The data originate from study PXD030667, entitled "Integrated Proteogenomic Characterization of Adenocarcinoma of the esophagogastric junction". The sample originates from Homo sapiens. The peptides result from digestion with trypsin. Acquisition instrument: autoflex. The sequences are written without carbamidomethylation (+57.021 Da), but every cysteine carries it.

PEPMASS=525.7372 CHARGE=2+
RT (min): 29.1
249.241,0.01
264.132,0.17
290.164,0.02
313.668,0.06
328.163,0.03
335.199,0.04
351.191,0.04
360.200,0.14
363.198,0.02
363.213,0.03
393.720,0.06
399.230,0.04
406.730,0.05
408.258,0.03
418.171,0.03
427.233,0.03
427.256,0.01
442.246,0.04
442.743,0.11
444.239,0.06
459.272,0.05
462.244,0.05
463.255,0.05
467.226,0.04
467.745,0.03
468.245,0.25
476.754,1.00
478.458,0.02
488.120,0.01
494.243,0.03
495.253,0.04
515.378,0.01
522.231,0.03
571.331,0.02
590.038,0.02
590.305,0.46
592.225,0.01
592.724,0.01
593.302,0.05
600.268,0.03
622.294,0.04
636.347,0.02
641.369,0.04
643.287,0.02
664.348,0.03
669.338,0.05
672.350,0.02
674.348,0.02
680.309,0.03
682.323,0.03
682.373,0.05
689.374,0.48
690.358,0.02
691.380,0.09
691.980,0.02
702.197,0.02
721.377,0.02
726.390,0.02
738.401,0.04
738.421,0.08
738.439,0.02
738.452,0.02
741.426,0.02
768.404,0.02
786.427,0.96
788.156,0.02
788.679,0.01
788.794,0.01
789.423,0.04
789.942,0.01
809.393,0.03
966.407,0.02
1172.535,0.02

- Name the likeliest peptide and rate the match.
  S(ph)PPVMVAGGR
Chance of being right: 99%
Runners-up: none in contention

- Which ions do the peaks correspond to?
  - y4, 360.200
- y5, 459.272
- y6, 590.305
- y7, 689.374
- y8, 786.427
- y8 2+, 393.720
- y9 2+, 442.246
- b5, 592.225
- y7-NH3, 672.350
- b3-H3PO4, 264.132
- b4-H3PO4, 363.198
- b5-H3PO4, 494.243
- b6-H3PO4, 593.302
- b7-H3PO4, 664.348
- b8-H3PO4, 721.377
- p-H3PO4 2+, 476.754